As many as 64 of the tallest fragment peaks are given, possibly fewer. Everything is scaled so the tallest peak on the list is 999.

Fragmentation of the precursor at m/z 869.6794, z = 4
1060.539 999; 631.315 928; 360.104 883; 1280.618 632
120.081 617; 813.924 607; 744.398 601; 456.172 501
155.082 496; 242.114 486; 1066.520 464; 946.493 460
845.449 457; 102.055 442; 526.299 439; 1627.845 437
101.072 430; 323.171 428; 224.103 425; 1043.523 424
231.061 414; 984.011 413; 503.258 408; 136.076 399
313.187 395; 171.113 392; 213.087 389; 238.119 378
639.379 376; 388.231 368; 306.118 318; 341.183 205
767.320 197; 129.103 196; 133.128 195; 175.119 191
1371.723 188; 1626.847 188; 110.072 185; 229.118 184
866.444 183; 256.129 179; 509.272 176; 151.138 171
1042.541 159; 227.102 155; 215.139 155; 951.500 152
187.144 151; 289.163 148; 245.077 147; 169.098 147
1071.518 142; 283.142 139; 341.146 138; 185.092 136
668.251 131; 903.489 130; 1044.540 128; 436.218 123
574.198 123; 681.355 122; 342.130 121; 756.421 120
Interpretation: GLQNIDPENDPDVTPGSVPTGPTINTTIQDVNR selected as M+1 (0.75); else GLQNIDPEN[Deamidated]DPDVTPGSVPTGPTINTTIQDVNR (0.10)
Protein: Trinucleotide repeat-containing gene 6C protein (TNRC6C, Q9HCJ0)
Position in protein: 1604-1636
Organism: Homo sapiens
Precursor neutral mass: 3474.688 Da (M+1 peak)
Matched peaks (best match):
175.119 → y1
289.163 → y2
388.231 → y3
503.258 → y4
631.315 → y5
744.398 → y6
845.449 → y7
946.493 → y8
1060.539 → y9
1371.723 → y12
1626.847 → y15
813.924 → y15^2
984.011 → y19^2
171.113 → b2
526.299 → b5
509.272 → b5-NH3
224.103 → PGS-H2O internal
238.119 → TPG-H2O internal
242.114 → PGS internal
256.129 → TPG internal
341.146 → PEN internal
341.183 → PGSV internal
342.130 → DPE internal
456.172 → DPEN internal
668.251 → PENDPD internal
101.072 → imm Q
102.055 → imm E
1627.845 → y15 13C

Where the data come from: Sample species: Homo sapiens. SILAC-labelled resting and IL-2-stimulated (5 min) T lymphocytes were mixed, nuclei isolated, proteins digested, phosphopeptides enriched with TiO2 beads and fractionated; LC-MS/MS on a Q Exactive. Sample conditions: material: T lymphocyte nuclei; extract: TiO2 phosphopeptide enrichment; silac mix: resting vs IL-2 stimulated 5 min. The proteins were cleaved with trypsin. The spectra were recorded with HCD fragmentation.